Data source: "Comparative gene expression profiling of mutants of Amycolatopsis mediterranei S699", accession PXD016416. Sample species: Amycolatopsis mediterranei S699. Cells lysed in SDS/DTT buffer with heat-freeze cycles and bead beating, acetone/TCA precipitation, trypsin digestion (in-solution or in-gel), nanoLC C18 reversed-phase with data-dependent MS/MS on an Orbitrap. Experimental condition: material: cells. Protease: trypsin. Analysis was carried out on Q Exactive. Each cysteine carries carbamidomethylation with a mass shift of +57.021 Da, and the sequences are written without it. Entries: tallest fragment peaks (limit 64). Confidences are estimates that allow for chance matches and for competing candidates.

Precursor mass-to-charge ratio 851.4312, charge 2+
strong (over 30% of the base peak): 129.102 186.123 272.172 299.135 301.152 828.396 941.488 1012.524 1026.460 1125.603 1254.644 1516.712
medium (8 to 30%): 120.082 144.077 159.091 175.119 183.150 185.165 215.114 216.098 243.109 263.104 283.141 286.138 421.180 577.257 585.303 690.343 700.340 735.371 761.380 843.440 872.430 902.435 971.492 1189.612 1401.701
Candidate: GKDFEIALQFTNYR
Certainty: very strong
Precursor mass error: -2.6 ppm | Explained intensity: 57% | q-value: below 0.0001 | Protein: Nucleotide-binding protein RAM_02965 (RAM_02965, A0A9R0NR51) | Position in protein: 150-163 | Neutral mass: 1700.848 Da | Stretches of unproven order: G1-K2, F10-Y13
What each peak is: 175.119 is y1, 700.340 is y5, 828.396 is y6, 941.488 is y7, 1012.524 is y8, 1125.603 is y9, 1254.644 is y10, 1401.701 is y11, 186.123 is b2, 301.152 is b3, 577.257 is b5, 690.343 is b6, 761.380 is b7, 283.141 is b3-H2O, 216.098 is int TN, 263.104 is int DF, 120.082 is immonium F